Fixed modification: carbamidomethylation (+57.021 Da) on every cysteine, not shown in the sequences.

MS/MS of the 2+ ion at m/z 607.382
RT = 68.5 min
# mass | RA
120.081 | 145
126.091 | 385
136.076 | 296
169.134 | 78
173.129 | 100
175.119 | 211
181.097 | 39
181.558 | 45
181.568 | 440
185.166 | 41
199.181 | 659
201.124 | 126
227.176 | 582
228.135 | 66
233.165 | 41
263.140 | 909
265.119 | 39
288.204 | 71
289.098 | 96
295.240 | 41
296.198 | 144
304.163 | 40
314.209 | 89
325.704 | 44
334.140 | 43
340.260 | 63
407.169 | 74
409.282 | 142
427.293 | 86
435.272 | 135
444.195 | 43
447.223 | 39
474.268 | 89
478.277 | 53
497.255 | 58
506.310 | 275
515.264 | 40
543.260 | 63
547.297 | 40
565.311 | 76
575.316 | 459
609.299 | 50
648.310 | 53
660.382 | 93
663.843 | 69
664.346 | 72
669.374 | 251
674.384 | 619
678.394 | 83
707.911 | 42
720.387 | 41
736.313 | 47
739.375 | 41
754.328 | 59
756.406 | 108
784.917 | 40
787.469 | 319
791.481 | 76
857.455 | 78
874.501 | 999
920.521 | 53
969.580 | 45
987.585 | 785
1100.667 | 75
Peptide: LLLSLVTK[Acetyl]ER (0.99)
Mods: acetylation on K8
Chemical formula: C55H100N14O16
Monoisotopic mass: 1212.7442 Da
Backbone bonds with an ion: 9 of 9
From protein: Uncharacterized protein YMR196W (YMR196W, Q04336)
Residues: 755-764
Protein's organism: Saccharomyces cerevisiae
Residues whose order the peaks leave open: none
Fragment assignments: {"immonium K(ac)-NH3": 126.091, "internal LS-CO": 173.129, "y_1": 175.119, "a_2": 199.181, "internal LS": 201.124, "b_2": 227.176, "internal LLS-H2O": 296.198, "y_2": 304.163, "internal LLS": 314.209, "b_3": 340.260, "b_4-H2O": 409.282, "b_4": 427.293, "y_3": 474.268, "y_4": 575.316, "y_5": 674.384, "y_6": 787.469, "y_7": 874.501, "y_8-H2O": 969.580, "y_8": 987.585, "y_9": 1100.667}
Probable second peptide in the scan: LNIHSIIEPGHDLQTSYAFIR (4+, m/z 606.83): b_2 228.135, y_2 288.204, y_3 435.272, b_4 478.277, y_4 506.310, b_5 565.311, y_5 669.374, b_6 678.394, y_6 756.406, b_7 791.481, y_7 857.455, b_8 920.521

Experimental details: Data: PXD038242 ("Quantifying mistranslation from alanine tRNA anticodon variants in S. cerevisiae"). The analysed material came from Saccharomyces cerevisiae. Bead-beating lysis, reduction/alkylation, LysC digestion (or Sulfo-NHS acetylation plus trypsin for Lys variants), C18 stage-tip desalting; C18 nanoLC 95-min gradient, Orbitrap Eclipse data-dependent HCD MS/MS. Conditions of this sample: material: cells; medium: medium lacking leucine and uracil. Enzyme used for proteolysis: trypsin. Acquisition: HCD on Orbitrap Eclipse.